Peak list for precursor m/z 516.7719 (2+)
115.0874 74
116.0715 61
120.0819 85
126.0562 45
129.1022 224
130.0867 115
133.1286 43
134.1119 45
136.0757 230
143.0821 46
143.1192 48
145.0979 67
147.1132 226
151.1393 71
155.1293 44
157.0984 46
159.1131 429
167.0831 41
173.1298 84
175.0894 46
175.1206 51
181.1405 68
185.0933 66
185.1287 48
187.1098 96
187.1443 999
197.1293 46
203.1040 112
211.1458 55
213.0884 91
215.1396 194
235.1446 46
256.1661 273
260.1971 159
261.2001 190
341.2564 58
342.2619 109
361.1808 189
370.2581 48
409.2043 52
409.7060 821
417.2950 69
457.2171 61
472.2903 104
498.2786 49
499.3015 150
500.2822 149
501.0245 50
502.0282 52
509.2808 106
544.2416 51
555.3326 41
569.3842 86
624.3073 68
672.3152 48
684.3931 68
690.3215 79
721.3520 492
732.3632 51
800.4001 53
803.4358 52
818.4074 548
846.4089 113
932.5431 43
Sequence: TLPPDFSQK
Estimated confidence: 0.98
Next best: n/a
PTMs: none
Molecular formula: C47H73N11O15
Intensity explained: 51%
Cleavages seen: 4 of 8
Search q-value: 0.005
Source protein: MBT domain-containing protein 1 (MBTD1, Q05BQ5)
Protein's organism: Homo sapiens
What each peak is:
187.14  a2
409.71  y7 2+
818.41  y7
721.35  y6
147.11  y1
129.10  y1-H2O
215.14  b2
361.18  y6 2+
130.09  y1-NH3
213.09  internal PD
120.08  imm. F
624.31  y5
185.09  internal PD-CO
211.15  internal LP
800.40  y7-H2O
544.24  internal PPDFS
197.13  b2-H2O

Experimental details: Sampled organism(s): Homo sapiens. Experimental condition: strain: HAP1; material: cells; dose: 5 µM; time: 4 hours; extract: diGly (ubiquitin remnant) peptide enrichment. Digest: trypsin. The spectra come from Q Exactive Plus, and fragmentation was by HCD.